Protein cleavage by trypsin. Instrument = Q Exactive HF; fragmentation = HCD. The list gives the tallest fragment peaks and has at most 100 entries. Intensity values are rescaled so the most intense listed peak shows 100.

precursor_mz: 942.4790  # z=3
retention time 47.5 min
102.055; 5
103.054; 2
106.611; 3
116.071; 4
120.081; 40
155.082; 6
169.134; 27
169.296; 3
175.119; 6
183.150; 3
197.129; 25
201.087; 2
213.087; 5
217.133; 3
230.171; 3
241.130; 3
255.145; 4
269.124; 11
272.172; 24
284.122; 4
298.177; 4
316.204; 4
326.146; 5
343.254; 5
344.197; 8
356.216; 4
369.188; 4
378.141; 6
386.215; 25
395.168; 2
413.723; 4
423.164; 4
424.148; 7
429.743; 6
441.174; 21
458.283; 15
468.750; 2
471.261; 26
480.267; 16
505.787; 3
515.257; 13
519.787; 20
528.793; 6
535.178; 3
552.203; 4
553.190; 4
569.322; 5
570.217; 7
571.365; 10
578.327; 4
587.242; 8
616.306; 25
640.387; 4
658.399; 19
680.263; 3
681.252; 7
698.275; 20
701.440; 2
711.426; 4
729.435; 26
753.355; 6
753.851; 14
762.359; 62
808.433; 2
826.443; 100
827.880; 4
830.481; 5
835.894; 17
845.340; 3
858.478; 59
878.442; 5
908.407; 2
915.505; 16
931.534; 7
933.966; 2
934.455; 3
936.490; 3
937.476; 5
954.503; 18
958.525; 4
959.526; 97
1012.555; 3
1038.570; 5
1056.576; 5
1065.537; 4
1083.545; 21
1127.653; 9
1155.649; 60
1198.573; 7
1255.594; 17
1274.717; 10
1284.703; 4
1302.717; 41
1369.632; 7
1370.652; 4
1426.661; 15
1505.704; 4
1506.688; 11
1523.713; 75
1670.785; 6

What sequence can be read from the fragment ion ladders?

The precursor at m/z 942.4790, charge 3+, has a neutral mass of 2824.415 Da.

The y ions, taken from the C-terminus, build up from water plus a proton (19.018):
y1 175.119: +156.101 = R
y2 272.172: +97.053 = P
y3 386.215: +114.043 = N
y4 515.257: +129.042 = E
y5 616.306: +101.049 = T
y7 826.443: +210.137 = perhaps L/I + P (order unknown)
y8 954.503: +128.060 = Q
y9 1083.545: +129.042 = E
y10 1198.573: +115.028 = D
y11 1255.594: +57.021 = G
y12 1369.632: +114.038 = N
y13 1426.661: +57.029 = G
y14 1523.713: +97.052 = P
y15 1670.785: +147.072 = F
From: last y ion; to: whole peptide (MH+); difference: 1154.64 = a gap of unknown composition

b-ion series, N-terminus onward, starting at 1.007 (a proton):
b1 343.254: +342.247 = L/I with the terminal +229.16
b2 458.283: +115.029 = D
b3 571.365: +113.082 = L/I
b4 658.399: +87.034 = S
b5 729.435: +71.036 = A
b6 858.478: +129.043 = E
b7 959.526: +101.048 = T
b8 1056.576: +97.050 = P
b9 1155.649: +99.073 = V
b10 1302.717: +147.068 = F

From these steps alone: (tmt)-LDLSAETPVFPGNGDEQ[210.137 Da]TENPR. L is written for L/I.

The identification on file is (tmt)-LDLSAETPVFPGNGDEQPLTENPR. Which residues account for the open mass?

The gap of 210.137 is PL, calculated 210.137.
Whole peptide: calculated 2824.408 Da, measured 2824.415.

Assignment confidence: 99%
Marked peaks: {"y_1": 175.119, "y_2": 272.172, "y_3": 386.215, "y_4": 515.257, "y_5": 616.306, "y_7": 826.443, "y_7^2": 413.723, "y_8": 954.503, "y_9": 1083.545, "y_10": 1198.573, "y_11": 1255.594, "y_12": 1369.632, "y_13": 1426.661, "y_14": 1523.713, "y_14^2": 762.359, "y_15": 1670.785, "y_15^2": 835.894, "b_1": 343.254, "b_2": 458.283, "b_3": 571.365, "b_4": 658.399, "b_5": 729.435, "b_6": 858.478, "b_7": 959.526, "b_8": 1056.576, "b_9": 1155.649, "b_10": 1302.717, "y_2-NH3": 255.145, "y_3-NH3": 369.188, "y_7-H2O": 808.433, "y_8-NH3": 937.476, "y_8-H2O^2": 468.750, "y_9-H2O": 1065.537, "y_14-H2O": 1505.704, "y_14-NH3": 1506.688, "y_14-H2O^2": 753.355, "y_14-NH3^2": 753.851, "b_4-H2O": 640.387, "b_5-H2O": 711.426, "b_8-H2O": 1038.570, "b_10-H2O": 1284.703, "a_5": 701.440, "a_6": 830.481, "a_7": 931.534, "a_9": 1127.653, "a_10": 1274.717, "PG internal": 155.082, "PV-CO internal": 169.134, "PV internal": 197.129, "AE internal": 201.087, "PGN internal": 269.124, "TPV internal": 298.177, "PGNG internal": 326.146, "PVF internal": 344.197, "PGNGD internal": 441.174, "PGNGDE internal": 570.217, "imm E": 102.055, "imm F": 120.081, "tag ion": 230.171}